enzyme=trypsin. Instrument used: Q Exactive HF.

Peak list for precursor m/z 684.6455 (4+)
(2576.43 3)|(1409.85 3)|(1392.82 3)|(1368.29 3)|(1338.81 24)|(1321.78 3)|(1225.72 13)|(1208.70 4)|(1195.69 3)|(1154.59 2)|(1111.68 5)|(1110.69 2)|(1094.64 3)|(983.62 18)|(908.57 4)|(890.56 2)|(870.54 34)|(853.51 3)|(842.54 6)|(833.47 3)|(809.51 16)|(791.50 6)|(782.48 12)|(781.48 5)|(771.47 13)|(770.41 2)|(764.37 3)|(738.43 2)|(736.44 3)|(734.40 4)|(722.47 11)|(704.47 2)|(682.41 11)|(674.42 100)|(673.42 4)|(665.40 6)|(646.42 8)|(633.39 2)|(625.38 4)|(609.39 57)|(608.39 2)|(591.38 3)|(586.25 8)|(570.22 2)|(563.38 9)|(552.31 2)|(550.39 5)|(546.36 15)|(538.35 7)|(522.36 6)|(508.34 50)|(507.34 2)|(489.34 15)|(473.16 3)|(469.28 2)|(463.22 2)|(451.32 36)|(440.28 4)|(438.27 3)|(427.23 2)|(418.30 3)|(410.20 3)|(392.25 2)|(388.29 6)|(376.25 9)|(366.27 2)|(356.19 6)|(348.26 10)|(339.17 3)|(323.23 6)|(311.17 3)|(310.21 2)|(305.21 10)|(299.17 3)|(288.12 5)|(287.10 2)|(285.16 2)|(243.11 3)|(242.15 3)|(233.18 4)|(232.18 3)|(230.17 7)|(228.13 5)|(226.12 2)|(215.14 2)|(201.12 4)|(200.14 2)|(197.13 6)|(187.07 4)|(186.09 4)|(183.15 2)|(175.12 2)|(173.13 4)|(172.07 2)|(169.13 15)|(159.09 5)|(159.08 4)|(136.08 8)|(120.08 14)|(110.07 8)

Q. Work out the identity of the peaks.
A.
| m/z | ion |
|---|---|
| 159.08 | int. TG |
| 169.13 | int. PV-CO |
| 173.13 | int. SL-CO |
| 186.09 | int. GQ |
| 187.07 | int. GE |
| 197.13 | int. PV |
| 200.14 | int. NL-CO |
| 201.12 | int. SL |
| 215.14 | int. LT |
| 226.12 | int. QP |
| 228.13 | int. NL |
| 242.15 | int. LQ |
| 243.11 | int. QN |
| 288.12 | int. TGE |
| 299.17 | int. LGQ |
| 305.21 | intact tag |
| 310.21 | int. PVL |
| 348.26 | a1 |
| 356.19 | int. LQN |
| 376.25 | b1 |
| 427.23 | int. QNLA |
| 438.27 | int. QPVL |
| 451.32 | y1 |
| 469.28 | int. LQNL |
| 489.34 | b2 |
| 508.34 | y2 |
| 546.36 | b3 |
| 552.31 | int. PVLQN |
| 591.38 | y3-H2O |
| 609.39 | y3 |
| 646.42 | a4 |
| 665.40 | int. PVLQNL |
| 674.42 | b4 |
| 704.47 | y4-H2O |
| 722.47 | y4 |
| 771.47 | b5 |
| 791.50 | y5-H2O |
| 809.51 | y5 |
| 842.54 | a6 |
| 853.51 | b6-NH3 |
| 870.54 | b6 |
| 890.56 | y6-H2O |
| 908.57 | y6 |
| 983.62 | b7 |
| 1094.64 | y8 |
| 1111.68 | b8 |
| 1195.69 | y9 |
| 1208.70 | b9-NH3 |
| 1225.72 | b9 |
| 1321.78 | b10-NH3 |
| 1338.81 | b10 |
| 1368.29 | parent^2 |
| 1392.82 | b11-NH3 |
| 1409.85 | b11 |

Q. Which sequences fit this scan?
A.
1. [TMTpro]-ALGQPVLQNLAMTGEVSLTGK[TMTpro], almost certain

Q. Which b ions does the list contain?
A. b1, b2, b3, b4, b5, b6, b7, b8, b9, b10 and b11.

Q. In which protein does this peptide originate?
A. Lon protease homolog, mitochondrial (Lonp1, Q924S5), residues 858 to 878.